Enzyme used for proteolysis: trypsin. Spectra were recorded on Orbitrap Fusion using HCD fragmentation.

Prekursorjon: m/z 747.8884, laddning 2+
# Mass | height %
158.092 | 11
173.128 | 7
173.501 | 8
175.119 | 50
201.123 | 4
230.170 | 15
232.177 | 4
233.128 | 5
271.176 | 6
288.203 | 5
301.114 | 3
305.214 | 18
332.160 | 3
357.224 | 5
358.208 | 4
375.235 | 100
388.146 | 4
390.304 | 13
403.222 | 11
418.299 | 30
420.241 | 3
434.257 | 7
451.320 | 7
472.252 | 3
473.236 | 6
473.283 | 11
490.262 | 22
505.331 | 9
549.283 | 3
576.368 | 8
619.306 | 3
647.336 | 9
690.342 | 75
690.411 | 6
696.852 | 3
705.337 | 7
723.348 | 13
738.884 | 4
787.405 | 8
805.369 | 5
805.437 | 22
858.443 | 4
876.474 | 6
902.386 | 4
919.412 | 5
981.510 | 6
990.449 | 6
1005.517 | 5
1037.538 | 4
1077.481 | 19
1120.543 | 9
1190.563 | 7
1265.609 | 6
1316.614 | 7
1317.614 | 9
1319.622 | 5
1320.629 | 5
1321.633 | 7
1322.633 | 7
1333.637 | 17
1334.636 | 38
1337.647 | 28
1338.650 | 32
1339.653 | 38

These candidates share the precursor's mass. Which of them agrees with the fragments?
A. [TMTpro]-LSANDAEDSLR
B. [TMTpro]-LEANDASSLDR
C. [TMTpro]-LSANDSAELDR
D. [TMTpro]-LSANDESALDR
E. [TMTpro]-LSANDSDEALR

[TMTpro]-LSANDAEDSLR, choice A.

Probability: 0.99
Ion assignments:
  175.119 y1
  288.203 y2
  375.235 y3
  490.262 y4
  619.306 y5
  690.342 y6
  805.369 y7
  919.412 y8
  990.449 y9
  1077.481 y10
  418.299 b1
  505.331 b2
  576.368 b3
  690.411 b4
  805.437 b5
  876.474 b6
  1005.517 b7
  1120.543 b8
  158.092 y1-NH3
  271.176 y2-NH3
  357.224 y3-H2O
  358.208 y3-NH3
  472.252 y4-H2O
  473.236 y4-NH3
  902.386 y8-NH3
  390.304 a1
  738.884 precursor-H2O²⁺
  173.128 internal-SL-CO
  201.123 internal-SL
  301.114 internal-AND
  388.146 internal-SAND
  305.214 whole tag